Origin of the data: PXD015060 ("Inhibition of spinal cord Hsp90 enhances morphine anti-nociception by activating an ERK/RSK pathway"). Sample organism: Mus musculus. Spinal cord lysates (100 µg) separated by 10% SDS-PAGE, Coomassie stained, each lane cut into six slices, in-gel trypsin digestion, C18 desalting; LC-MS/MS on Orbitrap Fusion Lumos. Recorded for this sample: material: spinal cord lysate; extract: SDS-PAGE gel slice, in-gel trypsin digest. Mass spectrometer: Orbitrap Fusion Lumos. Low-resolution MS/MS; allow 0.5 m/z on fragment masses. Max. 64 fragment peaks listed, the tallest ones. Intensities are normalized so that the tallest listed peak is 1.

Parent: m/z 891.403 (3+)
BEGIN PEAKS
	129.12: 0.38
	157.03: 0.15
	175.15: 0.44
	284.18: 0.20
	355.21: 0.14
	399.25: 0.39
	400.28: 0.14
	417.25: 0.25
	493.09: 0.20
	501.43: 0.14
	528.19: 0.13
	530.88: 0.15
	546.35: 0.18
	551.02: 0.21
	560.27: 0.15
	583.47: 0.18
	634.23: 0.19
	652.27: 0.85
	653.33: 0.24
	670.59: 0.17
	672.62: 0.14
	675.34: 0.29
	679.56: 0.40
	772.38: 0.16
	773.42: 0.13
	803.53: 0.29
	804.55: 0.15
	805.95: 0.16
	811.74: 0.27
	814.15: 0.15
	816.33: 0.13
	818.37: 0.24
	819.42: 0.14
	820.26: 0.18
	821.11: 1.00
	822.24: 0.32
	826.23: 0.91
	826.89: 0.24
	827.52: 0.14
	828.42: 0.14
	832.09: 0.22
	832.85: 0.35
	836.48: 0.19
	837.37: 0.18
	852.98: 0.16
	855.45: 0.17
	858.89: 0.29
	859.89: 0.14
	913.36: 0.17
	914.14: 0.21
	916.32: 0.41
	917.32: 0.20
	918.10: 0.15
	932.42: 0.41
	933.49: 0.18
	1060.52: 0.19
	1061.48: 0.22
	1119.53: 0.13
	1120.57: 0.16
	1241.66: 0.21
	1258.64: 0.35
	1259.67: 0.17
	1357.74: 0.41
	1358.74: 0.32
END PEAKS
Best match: AGGGRPSS(ph)PSPSVVS(ph)EKEKEELER, probability 50% / AGGGRPSSPS(ph)PSVVS(ph)EKEKEELER, probability 35% / AGGGRPS(ph)SPSPSVVS(ph)EKEKEELER, probability 5%
Positional isomers that this scan does not fully resolve.
From protein: Calcium-dependent secretion activator 1 (Cadps, Q80TJ1)
Peak identities (top candidate): 821.11 y14-H3PO4^2+ or y13^2+, 652.27 b8-H3PO4, 175.15 y1, 1357.74 y11-H3PO4, 916.32 b10-H2O, 932.42 y7, 679.56 y11-H3PO4^2+, 399.25 b5, 129.12 b2, 1258.64 y10-H3PO4, 1358.74 y11-H3PO4 isotope, 675.34 y5, 858.89 parent-H3PO4^3+, 803.53 y6, 417.25 y3, 653.33 b8-H3PO4 isotope, 917.32 b10-H2O isotope, 836.48 b10-H3PO4, 1060.52 y8, 546.35 y4, 583.47 b7, 1259.67 y10-H3PO4 isotope, 913.36 y15^2+ or y16-H3PO4^2+, 804.55 y6 isotope, 530.88 y8^2+, 1119.53 b21-H2O^2+ or b13-H3PO4